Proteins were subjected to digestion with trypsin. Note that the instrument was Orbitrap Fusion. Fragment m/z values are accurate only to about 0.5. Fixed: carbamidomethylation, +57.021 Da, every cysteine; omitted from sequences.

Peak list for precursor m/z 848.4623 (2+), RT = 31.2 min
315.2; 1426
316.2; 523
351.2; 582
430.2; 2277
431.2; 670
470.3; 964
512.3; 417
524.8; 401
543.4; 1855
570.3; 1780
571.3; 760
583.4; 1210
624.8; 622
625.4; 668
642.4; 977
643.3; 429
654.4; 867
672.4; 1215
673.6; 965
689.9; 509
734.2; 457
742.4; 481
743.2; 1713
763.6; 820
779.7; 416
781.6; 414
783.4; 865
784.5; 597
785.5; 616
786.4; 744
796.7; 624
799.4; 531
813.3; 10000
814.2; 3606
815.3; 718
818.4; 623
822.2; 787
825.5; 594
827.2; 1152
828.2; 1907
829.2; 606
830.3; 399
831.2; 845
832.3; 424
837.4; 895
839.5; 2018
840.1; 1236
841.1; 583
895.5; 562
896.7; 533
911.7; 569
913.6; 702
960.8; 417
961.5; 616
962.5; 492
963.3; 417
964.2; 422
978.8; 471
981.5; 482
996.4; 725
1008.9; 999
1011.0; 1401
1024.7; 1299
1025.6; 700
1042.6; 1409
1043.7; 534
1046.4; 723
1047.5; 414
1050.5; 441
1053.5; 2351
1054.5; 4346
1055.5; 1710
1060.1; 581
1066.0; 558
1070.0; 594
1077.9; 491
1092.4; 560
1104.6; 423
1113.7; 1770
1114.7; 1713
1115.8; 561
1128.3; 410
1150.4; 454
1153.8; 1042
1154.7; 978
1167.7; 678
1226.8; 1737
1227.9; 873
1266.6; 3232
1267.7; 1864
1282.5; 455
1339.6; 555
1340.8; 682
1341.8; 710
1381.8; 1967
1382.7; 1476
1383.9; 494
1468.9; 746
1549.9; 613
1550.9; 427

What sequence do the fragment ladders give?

Precursor m/z = 848.4623, charge = 2+, neutral mass = 1694.910 Da.

The y series is read from the C-terminus and starts from water plus a proton (19.018):
y? 315.2: +296.2 = a stretch of undetermined residues
y? 430.2: +115.0 = D
y? 543.4: +113.2 = L/I
y? 672.4: +129.0 = E
y? 785.5: +113.1 = L/I
y? 913.6: +128.1 = K/Q
y? 1042.6: +129.0 = E
y? 1113.7: +71.1 = A
y? 1226.8: +113.1 = L/I
y? 1468.9: +242.1 = a mass that would fit E + L/I, or K/Q + N
Subtract the last y ion from the whole peptide (MH+): 227.0 = a mass that would fit A + R, or K/Q + V, or L/I + N

b ions in order from the N-terminus, measured from a proton (1.007):
b? 470.3: +469.3 = a stretch of undetermined residues
b? 583.4: +113.1 = L/I
b? 654.4: +71.0 = A
b? 783.4: +129.0 = E
b? 911.7: +128.3 = K/Q
b? 1024.7: +113.0 = L/I
b? 1153.8: +129.1 = E
b? 1266.6: +112.8 = L/I
b? 1381.8: +115.2 = D
b? 1549.9: +168.1 = a mass that would fit A + P
What is left from the last b ion to MH+ less water: 128.0 = K/Q

Result: <gap 227.0><gap 242.1>LAE(K/Q)LELD<gap 168.1>(K/Q), incomplete where a mass is shown. L is written for L/I.

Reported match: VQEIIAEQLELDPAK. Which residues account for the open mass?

227.0: VQ, 227.127 by calculation
242.1: EI, 242.127 by calculation
168.1: PA, 168.090 by calculation
Peptide mass: 1694.909 Da (calculated).

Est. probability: 99%
Peaks accounted for:
y3 315.2
y4 430.2
y4+i 431.2
b4 470.3
y5 543.4
b5 583.4
b6 654.4
y6 672.4
b7 783.4
y7 785.5
p-18^2 839.5
b8 911.7
y8 913.6
b9 1024.7
y9 1042.6
y9+i 1043.7
y10 1113.7
b10 1153.8
y11 1226.8
y11+i 1227.9
b11 1266.6
b11+i 1267.7
b12 1381.8
b12+i 1382.7
y13 1468.9
b14 1549.9
b14+i 1550.9